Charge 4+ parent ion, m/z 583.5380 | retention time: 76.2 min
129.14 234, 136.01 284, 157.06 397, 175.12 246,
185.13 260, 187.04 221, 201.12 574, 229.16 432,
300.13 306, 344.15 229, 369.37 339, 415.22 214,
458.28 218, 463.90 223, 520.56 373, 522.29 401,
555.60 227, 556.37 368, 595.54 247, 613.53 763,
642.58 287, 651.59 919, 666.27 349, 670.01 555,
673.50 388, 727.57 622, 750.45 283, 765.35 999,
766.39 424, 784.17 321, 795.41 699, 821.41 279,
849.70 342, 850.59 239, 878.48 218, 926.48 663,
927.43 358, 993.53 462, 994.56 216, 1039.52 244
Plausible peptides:
#1 DGYRSSVLDLDALMAEYKER (0.99)
Modifications: none; Elemental formula: C100H159N27O35S; Theoretical neutral mass: 2330.1213 Da; Precursor error: +0.7 ppm; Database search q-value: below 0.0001; Source protein: RIKEN cDNA 2900026A02 gene (2900026A02Rik, A0A1B0GR85); Protein positions: 1161-1180; Species: Mus musculus; Measured neutral mass: 2330.123 Da; Order taken from the database: D1-S6, D11-A12, A15-E19
Labelled peaks: y1 (175.12), y6 (795.41), y7 (926.48), y7++ (463.90), y8 (1039.52), y10++ (613.53), y11++ (670.01), y12++ (727.57), y13++ (784.17), b6 (666.27), b7 (765.35), b8 (878.48), b9 (993.53), y1-H2O (157.06), y3-NH3 (415.22), imm. Y (136.01), b7 M+1 (766.39), y7 M+1 (927.43), b9 M+1 (994.56)

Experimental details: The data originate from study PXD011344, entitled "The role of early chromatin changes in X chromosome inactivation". Species: Mus musculus. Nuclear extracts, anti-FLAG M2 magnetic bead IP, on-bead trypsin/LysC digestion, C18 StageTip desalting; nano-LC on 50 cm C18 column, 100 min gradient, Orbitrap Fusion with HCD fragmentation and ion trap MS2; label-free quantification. Conditions of this sample: strain: TX1072 female embryonic stem cell line or derived clone; material: embryonic stem cell nuclear extract; extract: anti-FLAG immunoprecipitation, on-bead digest. Proteins were subjected to digestion with trypsin. Instrument: Orbitrap Fusion; fragmentation: HCD. Fragment tolerance: 0.5 m/z.